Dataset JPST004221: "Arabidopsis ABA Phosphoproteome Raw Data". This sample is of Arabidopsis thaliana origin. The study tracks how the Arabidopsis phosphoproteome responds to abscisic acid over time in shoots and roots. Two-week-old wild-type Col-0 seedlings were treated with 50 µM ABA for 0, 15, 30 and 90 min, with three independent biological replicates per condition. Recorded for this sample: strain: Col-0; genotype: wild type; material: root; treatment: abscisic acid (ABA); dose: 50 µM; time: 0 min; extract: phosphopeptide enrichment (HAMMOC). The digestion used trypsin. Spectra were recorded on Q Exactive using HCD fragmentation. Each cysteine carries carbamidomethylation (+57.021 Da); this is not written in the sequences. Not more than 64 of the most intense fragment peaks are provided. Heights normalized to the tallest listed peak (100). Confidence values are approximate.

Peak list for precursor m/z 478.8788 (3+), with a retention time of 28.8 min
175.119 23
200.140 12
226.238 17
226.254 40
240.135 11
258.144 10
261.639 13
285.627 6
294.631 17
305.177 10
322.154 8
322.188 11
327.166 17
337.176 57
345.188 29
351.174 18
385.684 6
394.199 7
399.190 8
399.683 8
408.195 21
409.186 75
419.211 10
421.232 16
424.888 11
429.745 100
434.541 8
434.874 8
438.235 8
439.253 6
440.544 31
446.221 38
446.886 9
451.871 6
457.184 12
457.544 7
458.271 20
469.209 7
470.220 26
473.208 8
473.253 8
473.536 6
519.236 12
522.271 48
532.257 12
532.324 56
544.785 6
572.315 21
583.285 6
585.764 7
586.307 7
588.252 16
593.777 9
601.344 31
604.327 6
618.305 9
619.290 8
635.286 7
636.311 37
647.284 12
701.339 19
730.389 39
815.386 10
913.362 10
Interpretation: TM[Oxidation]RNS[Phospho]LNISM[Oxidation]R
Confidence: secure
Modifications: oxidation on M2, phosphorylation on S5 and oxidation on M10
Elemental formula: C52H96N19O22PS2
Monoisotopic mass: 1433.6156 Da
Mass error: -0.7 ppm
Cleavages seen: 7 of 10
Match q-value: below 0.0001
Measured neutral mass: 1433.615 Da
Stretches of unproven order: T1-M2, R3-N4, S5-L6
Labelled peaks: 175.119 y1 | 322.154 y2 | 409.186 y3 | 522.271 y4 | 261.639 y4++ | 636.311 y5 | 593.777 y9++ | 519.236 b4 | 913.362 b7 | 457.184 b7++ | 345.188 y3-CH4SO | 458.271 y4-CH4SO | 572.315 y5-CH4SO | 618.305 y5-H2O | 619.290 y5-NH3 | 544.785 y9-H3PO4++ | 588.252 b5-H3PO4 | 294.631 b5-H3PO4++ | 701.339 b6-H3PO4 | 351.174 b6-H3PO4++ | 815.386 b7-H3PO4 | 408.195 b7-H3PO4++ | 446.221 parent-H3PO4+++ | 457.544 parent-CH4SO+++ | 473.208 parent-NH3+++